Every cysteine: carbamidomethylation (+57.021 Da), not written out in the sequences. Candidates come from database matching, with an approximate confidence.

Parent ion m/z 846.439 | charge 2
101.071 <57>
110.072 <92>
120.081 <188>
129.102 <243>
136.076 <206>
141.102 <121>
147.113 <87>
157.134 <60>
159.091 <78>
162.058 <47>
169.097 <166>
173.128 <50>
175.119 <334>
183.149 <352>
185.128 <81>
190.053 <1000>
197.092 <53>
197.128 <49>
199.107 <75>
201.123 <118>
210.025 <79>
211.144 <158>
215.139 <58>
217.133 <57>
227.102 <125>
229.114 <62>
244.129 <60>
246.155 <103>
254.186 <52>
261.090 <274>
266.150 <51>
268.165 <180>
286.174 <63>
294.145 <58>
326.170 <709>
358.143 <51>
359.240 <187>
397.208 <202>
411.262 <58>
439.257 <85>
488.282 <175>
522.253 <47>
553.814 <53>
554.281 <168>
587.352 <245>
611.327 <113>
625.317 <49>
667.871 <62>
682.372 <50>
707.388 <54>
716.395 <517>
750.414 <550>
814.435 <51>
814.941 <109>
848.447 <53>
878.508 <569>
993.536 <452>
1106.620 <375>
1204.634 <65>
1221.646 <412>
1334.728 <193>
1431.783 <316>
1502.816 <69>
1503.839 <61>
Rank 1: [Acetyl]-M[Oxidation]APLDLDKYVEIAR
How sure: 99%
Modified residues: acetylation on the N-terminus and oxidation on M1 | Molecular formula: C75H122N18O24S | Calculated mass: 1690.8600 Da | Protein: Serine/threonine-protein phosphatase 6 catalytic subunit (PPP6C, O00743) | Position in protein: 1-14 | Organism: Homo sapiens | Measured neutral mass: 1690.863 Da | Residues whose order the peaks leave open: none
Peak identities: 136.076 (Y immonium), 141.102 (AP-CO internal), 157.134 (IA-CO internal), 162.058 (a1), 169.097 (AP internal), 175.119 (y1), 183.149 (PL-CO internal), 185.128 (IA internal), 190.053 (b1), 197.092 (b2-CH4SO), 211.144 (PL internal), 244.129 (DK internal), 246.155 (y2), 261.090 (b2), 294.145 (b3-CH4SO), 326.170 (PLD internal), 358.143 (b3), 359.240 (y3), 397.208 (APLD internal), 439.257 (PLDL internal), 488.282 (y4), 522.253 (b5-CH4SO), 553.814 (y9++), 554.281 (PLDLD internal), 587.352 (y5), 611.327 (y10++), 667.871 (y11++), 682.372 (PLDLDK internal), 707.388 (y12-H2O++), 716.395 (y12++), 750.414 (y6), 814.435 (precursor-CH4SO++), 878.508 (y7), 993.536 (y8), 1106.620 (y9), 1221.646 (y10), 1334.728 (y11), 1431.783 (y12), 1502.816 (y13)

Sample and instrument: The biological source of the sample is Homo sapiens. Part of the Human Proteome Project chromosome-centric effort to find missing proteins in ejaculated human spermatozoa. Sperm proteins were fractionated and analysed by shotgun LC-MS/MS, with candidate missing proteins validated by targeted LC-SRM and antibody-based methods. The enzyme used for digestion was trypsin. Method used for fragmentation: HCD.